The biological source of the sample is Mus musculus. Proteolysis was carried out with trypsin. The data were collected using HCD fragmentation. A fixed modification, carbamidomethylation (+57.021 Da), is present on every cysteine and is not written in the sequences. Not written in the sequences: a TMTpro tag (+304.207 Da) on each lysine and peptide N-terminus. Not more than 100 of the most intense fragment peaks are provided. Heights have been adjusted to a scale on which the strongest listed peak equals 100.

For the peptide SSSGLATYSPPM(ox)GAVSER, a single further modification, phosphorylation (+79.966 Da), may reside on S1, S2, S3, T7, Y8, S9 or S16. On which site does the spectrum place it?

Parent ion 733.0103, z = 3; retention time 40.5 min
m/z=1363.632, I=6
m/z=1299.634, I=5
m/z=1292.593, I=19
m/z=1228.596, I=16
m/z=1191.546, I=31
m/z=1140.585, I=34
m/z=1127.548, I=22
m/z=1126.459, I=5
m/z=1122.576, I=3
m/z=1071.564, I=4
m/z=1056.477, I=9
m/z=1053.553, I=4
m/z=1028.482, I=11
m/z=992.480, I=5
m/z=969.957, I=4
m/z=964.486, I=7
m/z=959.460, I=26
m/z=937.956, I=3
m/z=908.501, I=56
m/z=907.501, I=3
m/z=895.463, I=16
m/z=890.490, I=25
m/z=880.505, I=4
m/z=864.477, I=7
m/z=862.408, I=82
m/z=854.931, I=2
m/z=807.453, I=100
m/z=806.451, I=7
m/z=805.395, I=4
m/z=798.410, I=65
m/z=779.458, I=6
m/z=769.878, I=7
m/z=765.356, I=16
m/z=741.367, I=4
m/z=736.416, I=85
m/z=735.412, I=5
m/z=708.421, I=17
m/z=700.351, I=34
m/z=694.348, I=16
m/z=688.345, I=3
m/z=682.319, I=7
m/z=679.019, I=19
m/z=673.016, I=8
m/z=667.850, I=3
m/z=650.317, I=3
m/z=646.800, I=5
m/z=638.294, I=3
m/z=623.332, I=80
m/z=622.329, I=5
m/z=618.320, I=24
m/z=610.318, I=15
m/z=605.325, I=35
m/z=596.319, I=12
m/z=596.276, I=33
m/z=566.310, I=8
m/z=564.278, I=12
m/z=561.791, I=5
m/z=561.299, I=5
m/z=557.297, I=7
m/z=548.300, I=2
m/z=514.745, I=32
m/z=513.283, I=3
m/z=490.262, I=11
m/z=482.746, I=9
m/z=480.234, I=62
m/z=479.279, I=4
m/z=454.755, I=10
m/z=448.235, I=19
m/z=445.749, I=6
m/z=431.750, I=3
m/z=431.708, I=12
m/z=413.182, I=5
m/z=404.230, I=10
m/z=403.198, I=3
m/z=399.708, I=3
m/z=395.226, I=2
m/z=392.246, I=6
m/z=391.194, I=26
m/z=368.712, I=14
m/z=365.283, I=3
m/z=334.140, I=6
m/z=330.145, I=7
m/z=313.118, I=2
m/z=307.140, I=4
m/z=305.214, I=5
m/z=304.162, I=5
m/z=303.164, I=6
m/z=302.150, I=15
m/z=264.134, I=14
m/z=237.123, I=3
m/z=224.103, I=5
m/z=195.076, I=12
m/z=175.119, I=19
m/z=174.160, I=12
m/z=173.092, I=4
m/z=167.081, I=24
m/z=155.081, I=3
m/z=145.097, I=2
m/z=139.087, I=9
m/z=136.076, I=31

Supporting ion data: b8 at 1071.564 and y10 at 1126.459. Fit: S9, not Y8. The modification must be on S9, not on T7, to fit b7 at 908.501, b8 at 1071.564 and y10 at 1126.459. Ion(s) b4 at 623.332, b5 at 736.416 and b6 at 807.453: match for S9, no match for S3. The peptide is SSSGLATYS(ph)PPM(ox)GAVSER, with the modification on S9.

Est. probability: 99%
What each peak is: {"136.08": "imm. Y", "145.10": "internal-AT-CO", "155.08": "internal-AT-H2O", "173.09": "internal-AT", "175.12": "y1", "237.12": "y4-NH3^2", "304.16": "y2", "305.21": "tag ion", "391.19": "y3", "392.25": "b1", "399.71": "y8-CH4SO^2", "431.71": "y8^2", "448.24": "y9-CH4SO^2", "479.28": "b2", "480.23": "y9^2", "490.26": "y4", "514.75": "y10-H3PO4^2", "548.30": "b3-H2O", "561.30": "y5", "566.31": "b3", "596.28": "y11-H3PO4^2", "605.33": "b4-H2O", "618.32": "y6", "623.33": "b4", "646.80": "y12-H3PO4^2", "682.32": "y13-H3PO4^2", "700.35": "p-H3PO4^3", "708.42": "a5", "736.42": "b5", "765.36": "y7", "779.46": "a6", "798.41": "y8-CH4SO", "807.45": "b6", "862.41": "y8", "880.51": "a7", "890.49": "b7-H2O", "895.46": "y9-CH4SO", "908.50": "b7", "959.46": "y9", "1028.48": "y10-H3PO4", "1053.55": "b8-H2O", "1071.56": "b8", "1126.46": "y10", "1140.59": "b9-H3PO4", "1191.55": "y11-H3PO4", "1292.59": "y12-H3PO4", "1363.63": "y13-H3PO4"}